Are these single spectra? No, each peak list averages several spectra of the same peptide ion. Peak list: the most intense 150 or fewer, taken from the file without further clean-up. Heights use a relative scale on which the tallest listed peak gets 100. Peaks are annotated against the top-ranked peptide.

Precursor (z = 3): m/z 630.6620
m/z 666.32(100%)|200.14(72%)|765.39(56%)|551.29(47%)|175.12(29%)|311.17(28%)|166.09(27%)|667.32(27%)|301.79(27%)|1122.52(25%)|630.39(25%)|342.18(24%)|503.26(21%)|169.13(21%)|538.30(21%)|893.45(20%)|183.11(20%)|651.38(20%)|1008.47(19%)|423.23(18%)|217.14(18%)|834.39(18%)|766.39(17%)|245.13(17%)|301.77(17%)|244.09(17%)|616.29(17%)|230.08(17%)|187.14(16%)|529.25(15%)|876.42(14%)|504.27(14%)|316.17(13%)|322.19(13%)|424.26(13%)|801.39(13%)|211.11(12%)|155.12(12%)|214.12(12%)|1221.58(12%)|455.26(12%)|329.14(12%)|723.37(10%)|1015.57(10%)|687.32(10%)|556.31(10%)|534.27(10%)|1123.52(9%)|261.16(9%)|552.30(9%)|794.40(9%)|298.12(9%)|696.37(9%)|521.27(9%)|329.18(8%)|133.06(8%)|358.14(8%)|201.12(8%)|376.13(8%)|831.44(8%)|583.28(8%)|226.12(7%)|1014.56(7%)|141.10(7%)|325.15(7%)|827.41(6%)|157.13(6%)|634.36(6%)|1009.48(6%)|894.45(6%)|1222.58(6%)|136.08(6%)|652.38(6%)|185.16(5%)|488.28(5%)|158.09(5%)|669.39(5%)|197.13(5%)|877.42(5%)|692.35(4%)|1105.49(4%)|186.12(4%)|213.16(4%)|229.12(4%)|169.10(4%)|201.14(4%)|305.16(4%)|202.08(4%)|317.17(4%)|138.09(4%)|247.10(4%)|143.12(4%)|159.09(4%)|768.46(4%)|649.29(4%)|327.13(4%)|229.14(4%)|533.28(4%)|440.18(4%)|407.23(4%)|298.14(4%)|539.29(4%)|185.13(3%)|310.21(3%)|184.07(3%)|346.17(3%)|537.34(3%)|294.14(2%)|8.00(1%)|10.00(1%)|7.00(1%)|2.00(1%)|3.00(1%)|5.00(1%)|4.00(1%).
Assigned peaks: y1+ +R = 175.12 | y2+ +F = 322.19 | y3+ +T = 423.23 | y4+ +Q = 551.29 | y5+ +D = 666.32 | y6+ +V = 765.39 | y7+ +Q = 893.45 | y8+ +D = 1008.47 | y9+ +N = 1122.52 | y10+ +V = 1221.58 | b3+ +NLN = 342.18 | b4+ +L = 455.26 | b5+ +T = 556.31 | b6+ +I = 669.39 | b7+ +V = 768.46 | y1-NH3+ = 158.09 | y2-NH3+ = 305.16 | y4-H2O+ = 533.28 | y4-NH3+ = 534.27 | y5-NH3+ = 649.29 | y7-NH3+ = 876.42 | y9-NH3+ = 1105.49 | b2-NH3+ = 211.11 | b3-NH3+ = 325.15 | b5-H2O+ = 538.30 | b5-NH3+ = 539.29 | b6-H2O+ = 651.38 | a2+ = 200.14 | internal IV-CO = 185.16 | internal VN-CO = 186.12 | internal ND-CO = 202.08 | internal IV = 213.16 | internal VN = 214.12 | internal ND = 230.08 | internal DQ = 244.09 | internal NLT-H2O = 311.17 | internal VND = 329.14 | internal NLT = 329.18 | internal NDQ = 358.14 | a2+ iso1 = 201.14 | y4+ iso1 = 552.30 | b6-H2O+ iso1 = 652.38 | y5+ iso1 = 667.32 | y6+ iso1 = 766.39 | y7-NH3+ iso1 = 877.42 | y7+ iso1 = 894.45 | y8+ iso1 = 1009.48 | y9+ iso1 = 1123.52 | y10+ iso1 = 1222.58
Potential peptides:
1. NLNLTIVNDQVDQTFR (0.99)
Monoisotopic mass: 1888.9643 Da | Protein's organism: Escherichia coli

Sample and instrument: The sample comes from Escherichia coli. Peptide fragmentation: HCD.